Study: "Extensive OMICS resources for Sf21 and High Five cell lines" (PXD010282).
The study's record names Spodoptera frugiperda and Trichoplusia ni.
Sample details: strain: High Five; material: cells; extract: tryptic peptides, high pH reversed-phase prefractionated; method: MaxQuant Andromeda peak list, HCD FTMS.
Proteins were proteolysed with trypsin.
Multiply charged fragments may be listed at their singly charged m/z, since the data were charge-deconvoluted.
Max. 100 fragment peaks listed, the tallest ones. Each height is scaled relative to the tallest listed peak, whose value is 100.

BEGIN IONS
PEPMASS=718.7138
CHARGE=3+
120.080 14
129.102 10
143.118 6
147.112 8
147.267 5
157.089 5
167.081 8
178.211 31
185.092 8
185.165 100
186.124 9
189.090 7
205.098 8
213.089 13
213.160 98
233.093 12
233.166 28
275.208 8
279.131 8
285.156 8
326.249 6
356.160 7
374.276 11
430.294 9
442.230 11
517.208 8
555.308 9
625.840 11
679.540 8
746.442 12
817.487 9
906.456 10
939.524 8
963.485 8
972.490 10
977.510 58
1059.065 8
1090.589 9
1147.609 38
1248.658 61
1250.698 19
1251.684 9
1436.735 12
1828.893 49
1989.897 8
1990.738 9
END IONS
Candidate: IVIFGSTGMTGLC[Carbamidomethyl]ATEAAVKK
How sure: confident
Formula: C94H160N24O29S2
Calculated mass: 2153.1224 Da
Error: -1.3 ppm
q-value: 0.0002
Organism: Trichoplusia ni
Ion assignments:
- 120.080: imm F
- 129.102: y(1)-H2O+
- 147.112: y(1)+
- 185.165: a(2)+
- 205.098: internal FG
- 213.160: b(2)+
- 275.208: y(2)+
- 326.249: b(3)+
- 374.276: y(3)+
- 746.442: y(7)+
- 817.487: y(8)+
- 977.510: y(9)+
- 1090.589: y(10)+
- 1147.609: y(11)+
- 1248.658: y(12)+
- 1436.735: y(14)+
- 1828.893: y(18)+